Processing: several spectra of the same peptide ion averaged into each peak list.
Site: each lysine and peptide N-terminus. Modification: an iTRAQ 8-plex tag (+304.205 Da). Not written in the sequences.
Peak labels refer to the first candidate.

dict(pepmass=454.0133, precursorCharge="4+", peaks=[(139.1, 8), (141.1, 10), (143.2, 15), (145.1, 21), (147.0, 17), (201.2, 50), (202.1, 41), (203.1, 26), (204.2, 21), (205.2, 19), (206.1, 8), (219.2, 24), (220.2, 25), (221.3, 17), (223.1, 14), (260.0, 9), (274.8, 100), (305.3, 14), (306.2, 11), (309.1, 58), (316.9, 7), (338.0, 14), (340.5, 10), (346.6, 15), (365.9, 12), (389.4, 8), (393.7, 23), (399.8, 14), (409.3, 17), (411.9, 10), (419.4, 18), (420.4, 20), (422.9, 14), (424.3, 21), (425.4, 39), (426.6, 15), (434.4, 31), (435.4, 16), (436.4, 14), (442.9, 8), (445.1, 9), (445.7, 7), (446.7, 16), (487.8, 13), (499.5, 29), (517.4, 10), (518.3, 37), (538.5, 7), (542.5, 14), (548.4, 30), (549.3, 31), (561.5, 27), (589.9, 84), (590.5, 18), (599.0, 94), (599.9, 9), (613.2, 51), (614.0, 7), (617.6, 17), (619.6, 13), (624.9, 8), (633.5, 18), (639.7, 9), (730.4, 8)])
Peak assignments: y2 +PK = 548.4 | y2^2 = 274.8 | y5^2 +FGS = 420.4 | y7^2 +DE = 542.5 | y8^2 +L = 599.0 | b2 +NV = 518.3 | b4 +VL = 730.4 | b6^2 +DE = 487.8 | b7^2 +F = 561.5 | b8^2 +G = 589.9 | b9^2 +S = 633.5
Peptide candidates:
#1 NVVLDEFGSPK (very high)
Modified residues: only the fixed ones
Monoisotopic mass: 1812.0243 Da
Intensity explained: 32%
Protein match: Chaperonin 60 subunit alpha 1, chloroplastic (CPN60A1, P21238)
Location: 82-92

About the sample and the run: Organism of origin: Arabidopsis thaliana. Precursors were fragmented using CID. Fragment masses are of low resolution, good to about 0.5 m/z.